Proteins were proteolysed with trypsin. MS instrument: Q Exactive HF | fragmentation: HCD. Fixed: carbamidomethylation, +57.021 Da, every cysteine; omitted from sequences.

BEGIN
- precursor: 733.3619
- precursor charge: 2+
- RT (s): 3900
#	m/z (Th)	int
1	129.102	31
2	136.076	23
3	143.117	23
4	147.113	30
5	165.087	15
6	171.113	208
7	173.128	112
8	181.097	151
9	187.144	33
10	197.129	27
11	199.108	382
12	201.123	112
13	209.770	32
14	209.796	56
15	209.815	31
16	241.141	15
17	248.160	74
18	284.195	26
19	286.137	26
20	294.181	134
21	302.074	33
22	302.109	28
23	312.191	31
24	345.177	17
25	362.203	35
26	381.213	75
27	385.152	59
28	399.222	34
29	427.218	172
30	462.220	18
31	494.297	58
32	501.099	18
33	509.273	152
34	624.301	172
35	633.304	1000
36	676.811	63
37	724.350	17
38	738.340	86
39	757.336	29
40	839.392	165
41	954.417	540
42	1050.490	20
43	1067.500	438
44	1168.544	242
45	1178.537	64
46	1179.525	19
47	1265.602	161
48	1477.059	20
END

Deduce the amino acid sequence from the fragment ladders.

The neutral mass is 1464.709 Da for the 2+ precursor at m/z 733.3619.

y series, read from the C-terminus, starting from water plus a proton (19.018):
y1 147.113: +128.095 = K
y2 248.160: +101.047 = T
y3 362.203: +114.043 = N
y4 509.273: +147.070 = F
y5 624.301: +115.028 = D
y6 738.340: +114.039 = N
y7 839.392: +101.052 = T
y8 954.417: +115.025 = D
y9 1067.500: +113.083 = L/I
y10 1168.544: +101.044 = T
y11 1265.602: +97.058 = P
From the last y ion up to MH+: 200.11 = a gap that could be L/I + S, or T + V

b series, N-terminal end first, starting from the mass of a proton (1.007):
b2 201.123: +200.116 = a gap that could be L/I + S, or T + V
b4 399.222: +198.099 = a gap that could be P + T

Combined: [gap 200.116]PTLDTNDFNTK. These steps give only the mass of each gap. Any L could be I.

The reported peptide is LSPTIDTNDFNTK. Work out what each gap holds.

- LS: calculated 200.116, observed 200.116
Whole peptide: calculated 1464.710 Da, measured 1464.709.

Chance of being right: 99%
What each peak is:
- 129.102: y1-18
- 147.113: y1
- 171.113: int(PT-28)
- 173.128: a2
- 181.097: int(PT-18)
- 199.108: int(PT)
- 201.123: b2
- 248.160: y2
- 286.137: int(SPT)
- 294.181: int(PTI-18)
- 312.191: int(PTI)
- 345.177: y3-17
- 362.203: y3
- 381.213: b4-18
- 399.222: b4
- 427.218: int(PTID)
- 494.297: b5-18
- 509.273: y4
- 624.301: y5
- 633.304: y11^2+
- 676.811: y12^2+
- 724.350: prec-18^2+
- 738.340: y6
- 839.392: y7
- 954.417: y8
- 1050.490: y9-17
- 1067.500: y9
- 1168.544: y10
- 1265.602: y11